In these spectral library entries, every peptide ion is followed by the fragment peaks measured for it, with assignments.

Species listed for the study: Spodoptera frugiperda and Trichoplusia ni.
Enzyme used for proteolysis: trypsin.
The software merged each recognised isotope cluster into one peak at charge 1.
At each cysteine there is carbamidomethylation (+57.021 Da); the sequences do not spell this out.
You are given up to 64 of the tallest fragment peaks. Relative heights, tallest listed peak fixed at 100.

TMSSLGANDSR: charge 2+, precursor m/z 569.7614
-----
(136.08,29.9)
(157.10,37.1)
(192.10,7.9)
(205.10,30.7) = a2
(233.10,8.7) = b2
(237.12,5.9)
(261.16,7.8)
(262.15,16.4) = y2
(265.12,5.7)
(365.87,4.1)
(491.23,4.6)
(562.26,6.9) = y5
(619.28,46.2) = y6
(688.47,4.5)
(732.37,17.3) = y7
(819.39,21.1) = y8
(857.63,5.3)
(876.40,26.3)
(906.42,100.0) = y9
(977.45,18.5)
(1138.51,33.7)
-----
Confidence: near certain, 99%

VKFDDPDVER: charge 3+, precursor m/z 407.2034
-----
(120.08,41.6) = imm F
(121.39,2.0)
(122.32,1.5)
(129.10,76.0)
(130.09,14.1)
(136.08,2.3)
(144.17,1.9)
(147.11,19.8)
(157.15,2.0)
(169.10,2.5)
(172.58,2.0)
(175.12,51.4) = y1
(183.15,4.2)
(185.09,3.5) = int. DP-28
(201.12,3.4) = int. VE-28
(211.15,4.0) = b2-17
(213.09,23.1) = int. DP
(219.15,4.1)
(226.55,2.2)
(227.10,2.5)
(228.17,16.1) = b2
(229.12,8.1) = int. VE
(233.13,4.5)
(234.15,2.9)
(244.13,2.7)
(262.14,3.3)
(263.10,9.1) = int. FD
(269.13,2.7)
(280.71,2.6)
(286.15,2.6) = y2-18
(287.14,3.6) = y2-17
(303.65,2.9)
(304.16,46.1) = y2
(368.19,3.4)
(375.24,3.2) = b3
(378.13,5.0) = int. FDD
(391.20,8.3) = int. KFD
(403.23,90.1) = y3
(419.20,23.4)
(458.23,2.8)
(460.22,3.1)
(472.28,4.5)
(473.28,8.7)
(490.27,24.0) = b4
(500.24,8.2) = y4-18
(505.19,2.9)
(506.22,16.0) = int. KFDD
(518.26,100.0) = y4
(524.45,2.6)
(528.24,4.1)
(534.22,5.1)
(542.26,2.8)
(566.25,3.2)
(597.30,12.4) = y5-18
(598.28,3.2) = y5-17
(605.29,36.6) = b5
(615.31,77.3) = y5
(638.35,14.3)
(666.35,11.0)
(707.29,2.8)
(716.39,7.8)
(718.30,9.5)
(811.72,2.7)
(812.45,28.6)
-----
Confidence: near certain, 98%

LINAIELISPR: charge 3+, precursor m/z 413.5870
-----
(122.49,1.2)
(143.86,1.4)
(157.13,3.5)
(158.09,2.7) = y1-17
(175.12,21.6) = y1
(178.20,2.6)
(178.23,10.9)
(178.25,1.7)
(197.13,8.6)
(199.18,7.2) = a2
(201.84,1.6)
(210.12,12.5)
(225.12,2.1)
(227.17,3.8) = b2
(255.15,6.6) = y2-17
(272.17,2.0) = y2
(272.97,2.0)
(296.16,8.5)
(299.17,10.0) = int. INA
(301.14,2.9)
(305.16,2.2)
(322.19,3.4)
(341.22,10.0) = b3
(359.20,23.7) = y3
(402.21,7.7)
(419.24,100.0)
(449.04,2.0)
(472.29,21.8) = y4
(532.32,3.1)
(585.37,9.3) = y5
(603.36,11.2)
(640.89,2.0)
(714.41,7.4) = y6
(719.15,2.1)
(808.58,2.2)
-----
Confidence: near certain, 99%

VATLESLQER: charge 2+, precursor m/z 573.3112
-----
(120.08,16.3)
(129.10,6.0)
(143.12,7.0) = a2
(147.11,5.5)
(162.76,3.0)
(169.21,2.7)
(171.11,17.3) = b2
(175.12,15.9) = y1
(175.13,3.4)
(178.21,8.3)
(187.14,17.8)
(201.12,11.1)
(209.10,26.1)
(215.14,7.2)
(229.12,10.3)
(231.11,15.4)
(237.12,3.9)
(243.14,3.6)
(246.13,53.1)
(249.12,20.8)
(254.15,6.9) = b3-18
(259.11,5.3)
(272.16,7.3) = b3
(274.12,4.8)
(308.17,6.1)
(318.15,4.0)
(338.18,35.6)
(380.48,3.6)
(432.22,4.2) = y3
(475.88,3.6)
(488.78,5.3)
(514.77,5.7) = y9-18^2
(555.31,5.2)
(632.34,37.4) = y5
(648.33,4.7)
(657.80,23.7)
(658.29,4.5)
(664.28,12.0)
(670.33,14.7)
(677.30,13.2)
(713.32,12.0)
(724.36,5.4)
(761.38,67.3) = y6
(762.94,5.6)
(785.36,3.8)
(837.45,26.7)
(872.39,100.0)
(874.46,20.5) = y7
(936.52,39.2)
(975.51,39.0) = y8
(977.42,6.4)
(1028.10,4.4)
(1046.54,12.9) = y9
(1047.56,5.0)
(1146.62,10.5)
-----
Confidence: near certain, 99%

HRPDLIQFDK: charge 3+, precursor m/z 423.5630
-----
(120.07,1.2)
(120.08,25.0) = imm F
(129.10,35.1) = y1-18
(130.09,34.8) = y1-17
(136.08,16.4)
(147.11,93.1) = y1
(147.59,4.0) = b2^2
(171.11,1.3)
(175.12,6.5)
(178.23,2.1)
(212.10,1.4)
(213.09,1.2) = int. PD
(213.63,3.5)
(217.64,4.6)
(226.12,4.0)
(230.13,1.6)
(231.11,7.6)
(242.15,3.6) = int. IQ
(244.09,4.3)
(244.13,1.4) = y2-18
(248.14,1.5)
(249.13,8.3)
(249.16,59.9)
(259.11,4.6)
(260.20,15.0)
(262.14,13.0) = y2
(277.16,12.0)
(294.18,12.8)
(296.17,3.4)
(315.13,2.1)
(329.19,1.7)
(373.15,5.0)
(375.22,6.0)
(391.16,1.6) = int. QFD
(405.21,69.3)
(409.21,9.8) = y3
(416.75,2.2)
(426.24,15.0)
(442.28,1.4)
(461.24,1.4)
(489.22,1.9) = b4-17
(493.75,1.9)
(497.28,6.6)
(501.25,9.5)
(506.25,100.0) = b4
(519.25,6.5) = y4-18
(520.24,15.1) = y4-17
(537.27,8.2) = y4
(558.22,2.0)
(566.31,1.6) = y9^2
(590.28,1.7)
(602.29,23.8)
(610.37,1.6)
(612.27,1.5)
(619.33,71.7) = b5
(650.35,3.3) = y5
(662.37,1.6)
(699.35,27.7)
(704.42,15.9) = a6
(723.42,1.4)
(732.42,46.2) = b6
(832.48,2.1) = a7
(860.47,33.3) = b7
(986.50,1.4)
-----
Confidence: near certain, 99%